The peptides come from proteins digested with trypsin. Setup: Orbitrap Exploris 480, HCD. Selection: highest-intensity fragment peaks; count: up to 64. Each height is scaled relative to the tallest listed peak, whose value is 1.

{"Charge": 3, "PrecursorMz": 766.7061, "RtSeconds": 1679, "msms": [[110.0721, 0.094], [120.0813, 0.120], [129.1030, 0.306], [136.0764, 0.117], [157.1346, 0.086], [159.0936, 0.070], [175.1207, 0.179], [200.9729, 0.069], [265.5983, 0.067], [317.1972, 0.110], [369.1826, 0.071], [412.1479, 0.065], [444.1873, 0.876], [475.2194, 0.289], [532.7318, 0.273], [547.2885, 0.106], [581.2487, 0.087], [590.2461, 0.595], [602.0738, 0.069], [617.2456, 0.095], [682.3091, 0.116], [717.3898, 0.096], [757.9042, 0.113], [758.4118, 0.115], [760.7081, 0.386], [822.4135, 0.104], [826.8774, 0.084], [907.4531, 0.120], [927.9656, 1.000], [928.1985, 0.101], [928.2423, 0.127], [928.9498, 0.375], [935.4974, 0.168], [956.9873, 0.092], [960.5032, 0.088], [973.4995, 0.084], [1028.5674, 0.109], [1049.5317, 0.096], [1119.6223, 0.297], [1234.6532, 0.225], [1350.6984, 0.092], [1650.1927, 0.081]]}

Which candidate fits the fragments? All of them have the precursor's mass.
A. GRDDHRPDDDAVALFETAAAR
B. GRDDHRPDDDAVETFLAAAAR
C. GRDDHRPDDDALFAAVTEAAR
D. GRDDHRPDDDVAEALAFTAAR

C, that is, GRDDHRPDDDALFAAVTEAAR. b and y ions matched to peaks: 11 for A, 11 for B, 16 for C and 11 for D.

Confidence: 99%
Explained peaks:
927.9656 y17 2+
444.1873 b4
590.2461 b10 2+
760.7081 prec-H2O 3+
1119.6223 y11
475.2194 b8 2+
532.7318 b9 2+
1234.6532 y12
175.1207 y1
935.4974 y9
120.0813 F immonium
682.3091 b12 2+
317.1972 y3
547.2885 y5
717.3898 y7
617.2456 b11-NH3 2+
110.0721 H immonium
581.2487 b5
826.8774 b15 2+
369.1826 b6 2+